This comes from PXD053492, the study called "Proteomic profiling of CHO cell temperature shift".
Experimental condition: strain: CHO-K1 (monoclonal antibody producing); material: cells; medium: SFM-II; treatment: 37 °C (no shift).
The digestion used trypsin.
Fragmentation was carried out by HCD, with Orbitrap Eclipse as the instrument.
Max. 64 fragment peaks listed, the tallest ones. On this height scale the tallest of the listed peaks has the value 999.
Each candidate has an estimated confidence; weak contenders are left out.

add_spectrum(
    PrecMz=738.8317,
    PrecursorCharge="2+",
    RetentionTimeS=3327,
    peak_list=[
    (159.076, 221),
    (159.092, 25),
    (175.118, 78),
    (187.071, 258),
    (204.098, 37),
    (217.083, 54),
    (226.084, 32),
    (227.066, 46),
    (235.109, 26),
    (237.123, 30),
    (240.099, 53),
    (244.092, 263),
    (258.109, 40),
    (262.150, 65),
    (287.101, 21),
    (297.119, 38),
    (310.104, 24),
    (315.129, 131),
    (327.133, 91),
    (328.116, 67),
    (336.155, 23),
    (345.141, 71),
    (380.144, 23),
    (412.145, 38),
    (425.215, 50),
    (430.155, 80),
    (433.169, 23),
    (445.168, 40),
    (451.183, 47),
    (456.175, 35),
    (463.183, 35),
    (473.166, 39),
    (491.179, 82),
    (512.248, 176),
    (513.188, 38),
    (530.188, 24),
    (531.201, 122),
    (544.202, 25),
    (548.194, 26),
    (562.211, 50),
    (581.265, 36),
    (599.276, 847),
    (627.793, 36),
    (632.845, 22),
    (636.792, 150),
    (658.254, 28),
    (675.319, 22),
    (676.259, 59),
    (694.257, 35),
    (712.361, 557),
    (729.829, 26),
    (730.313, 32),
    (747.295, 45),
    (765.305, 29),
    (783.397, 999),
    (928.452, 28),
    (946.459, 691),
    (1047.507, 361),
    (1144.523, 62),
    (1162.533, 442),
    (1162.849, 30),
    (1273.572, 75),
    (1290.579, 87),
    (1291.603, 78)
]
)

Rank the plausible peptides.
GEQDTYAISSYSR
Match confidence: almost certain, 99%

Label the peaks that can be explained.
159.076 → a2
175.118 → y1
187.071 → b2
217.083 → int(DT)
235.109 → int(YA)
240.099 → int(EQ-H2O)
244.092 → int(QD)
258.109 → int(EQ)
262.150 → y2
297.119 → b3-H2O
315.129 → b3
336.155 → int(TYA)
345.141 → int(QDT)
380.144 → int(DTY)
412.145 → b4-H2O
425.215 → y3
430.155 → b4
451.183 → int(DTYA)
512.248 → y4
513.188 → b5-H2O
531.201 → b5
581.265 → y5-H2O
599.276 → y5
636.792 → y11-H2O++
676.259 → b6-H2O
712.361 → y6
729.829 → prec-H2O++
730.313 → prec-NH3++
747.295 → b7-H2O
765.305 → b7
783.397 → y7
928.452 → y8-H2O
946.459 → y8
1047.507 → y9
1144.523 → y10-H2O
1162.533 → y10
1273.572 → y11-NH3
1290.579 → y11

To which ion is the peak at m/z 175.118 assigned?
m/z 175.118 represents y1, namely the last residue (R), charge 1+.

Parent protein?
Acetyl-CoA acetyltransferase, mitochondrial (Acat1, G3I0C8), residues 206 to 218.

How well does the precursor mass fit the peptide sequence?
A theoretical m/z of 738.8337 puts the error at -2.7 ppm.

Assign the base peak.
m/z 783.397: y7, the last 7 residues (AISSYSR), charge 1+.